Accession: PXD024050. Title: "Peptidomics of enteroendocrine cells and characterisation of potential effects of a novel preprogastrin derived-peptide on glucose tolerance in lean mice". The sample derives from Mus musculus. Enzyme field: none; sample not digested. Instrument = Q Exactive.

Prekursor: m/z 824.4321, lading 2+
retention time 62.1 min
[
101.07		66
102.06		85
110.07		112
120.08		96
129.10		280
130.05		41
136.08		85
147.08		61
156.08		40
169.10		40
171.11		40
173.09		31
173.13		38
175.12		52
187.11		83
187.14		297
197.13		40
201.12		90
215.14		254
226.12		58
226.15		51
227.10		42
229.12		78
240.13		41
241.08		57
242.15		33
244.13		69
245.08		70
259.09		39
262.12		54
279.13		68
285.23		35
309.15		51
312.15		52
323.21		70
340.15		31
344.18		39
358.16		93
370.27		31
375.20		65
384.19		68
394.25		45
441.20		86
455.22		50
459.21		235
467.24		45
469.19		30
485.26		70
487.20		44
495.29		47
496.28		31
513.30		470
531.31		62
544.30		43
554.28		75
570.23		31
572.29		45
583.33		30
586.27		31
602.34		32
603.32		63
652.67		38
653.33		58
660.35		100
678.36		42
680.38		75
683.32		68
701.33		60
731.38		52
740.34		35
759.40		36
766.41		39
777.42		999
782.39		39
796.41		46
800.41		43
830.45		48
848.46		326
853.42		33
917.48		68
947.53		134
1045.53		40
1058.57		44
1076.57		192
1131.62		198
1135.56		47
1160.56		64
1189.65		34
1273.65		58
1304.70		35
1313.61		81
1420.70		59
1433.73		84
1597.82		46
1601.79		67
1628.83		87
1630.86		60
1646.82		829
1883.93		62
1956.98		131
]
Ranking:
1) TIEDIEVAPPKAHEV: near certain
Mods: none; Chemical formula: C73H118N18O25; Monoisotopic mass: 1646.8516 Da; Precursor mass error: -1.2 ppm; Bond coverage: 11 of 14; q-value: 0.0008; Protein: Alcohol dehydrogenase 1 (Adh1, P00329); Location: 23-37; Protein's organism: Mus musculus; Stretches of unproven order: T1-I2, H13-V15
Peak labels:
immonium E	102.06
immonium H	110.07
a2	187.14
b2-H2O	197.13
b2	215.14
y2-H2O	229.12
internal-PPK	323.21
internal-IED-H2O	340.15
b3	344.18
internal-IED	358.16
y3	384.19
internal-APPK	394.25
b4-H2O	441.20
y4	455.22
b4	459.21
internal-EDIE	487.20
internal-PPKAH	531.31
a5	544.30
b5-H2O	554.28
b5	572.29
y5	583.33
internal-PPKAHE	660.35
y6	680.38
b6-H2O	683.32
b6	701.33
y7	777.42
b7-H2O	782.39
b7	800.41
y8-H2O	830.45
y8	848.46
b8-H2O	853.42
y9	947.53
y10-H2O	1058.57
y10	1076.57
y11	1189.65
y12	1304.70
y13	1433.73